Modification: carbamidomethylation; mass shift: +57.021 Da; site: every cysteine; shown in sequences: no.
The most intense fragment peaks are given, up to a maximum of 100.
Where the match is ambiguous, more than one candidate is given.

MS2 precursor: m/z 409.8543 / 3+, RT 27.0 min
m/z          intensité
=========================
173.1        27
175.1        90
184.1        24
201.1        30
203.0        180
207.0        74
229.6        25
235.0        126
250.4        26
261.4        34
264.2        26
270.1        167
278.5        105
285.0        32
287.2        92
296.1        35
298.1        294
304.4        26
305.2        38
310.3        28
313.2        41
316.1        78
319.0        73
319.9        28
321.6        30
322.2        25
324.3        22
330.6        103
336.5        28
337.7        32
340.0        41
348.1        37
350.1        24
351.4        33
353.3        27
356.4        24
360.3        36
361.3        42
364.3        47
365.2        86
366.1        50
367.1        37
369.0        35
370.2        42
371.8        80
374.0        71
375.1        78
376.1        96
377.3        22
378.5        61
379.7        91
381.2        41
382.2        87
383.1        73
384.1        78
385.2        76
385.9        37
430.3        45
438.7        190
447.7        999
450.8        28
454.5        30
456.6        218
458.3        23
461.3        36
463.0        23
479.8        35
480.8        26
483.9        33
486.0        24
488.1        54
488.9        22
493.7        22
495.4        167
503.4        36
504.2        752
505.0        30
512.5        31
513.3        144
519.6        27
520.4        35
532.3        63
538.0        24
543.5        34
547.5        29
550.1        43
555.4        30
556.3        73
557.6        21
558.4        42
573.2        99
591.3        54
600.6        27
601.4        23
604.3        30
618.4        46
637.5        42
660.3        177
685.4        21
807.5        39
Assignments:
175.1  a(2)
203.0  b(2)
287.2  y(5)-H2O 2+
298.1  b(3)-H2O
316.1  b(3)
330.6  y(6)-H2O 2+
447.7  y(8)-H2O 2+
456.6  y(8) 2+
504.2  y(9)-H2O 2+
513.3  y(9) 2+
573.2  y(5)-H2O
591.3  y(5)
660.3  y(6)-H2O
Top candidate: DSLSFSN[Deamidated]TNNK
Confidence: likely
Also possible: DSLSFSNTNN[Deamidated]K (unlikely); DSLSFSNTN[Deamidated]NK (unlikely)
Positional isomers that this scan does not fully resolve.
Source protein: Complement C1q subcomponent subunit A (C1qa, P98086)
Protein's organism: Mus musculus

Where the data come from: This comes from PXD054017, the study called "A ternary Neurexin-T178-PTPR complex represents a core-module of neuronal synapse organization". Species in the dataset: Mus musculus and Rattus norvegicus. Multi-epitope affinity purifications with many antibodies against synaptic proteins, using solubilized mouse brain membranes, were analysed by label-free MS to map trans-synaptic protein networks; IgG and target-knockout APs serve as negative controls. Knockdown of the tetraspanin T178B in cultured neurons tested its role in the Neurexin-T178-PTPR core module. Sample details: material: brain membrane fraction; genotype: HA-NLGN1 knock-in; treatment: affinity purification with anti-HA-NLGN1; method: Orbitrap Elite, CID top10. Proteolysis: trypsin. MS2 resolution: low (0.5 m/z tolerance).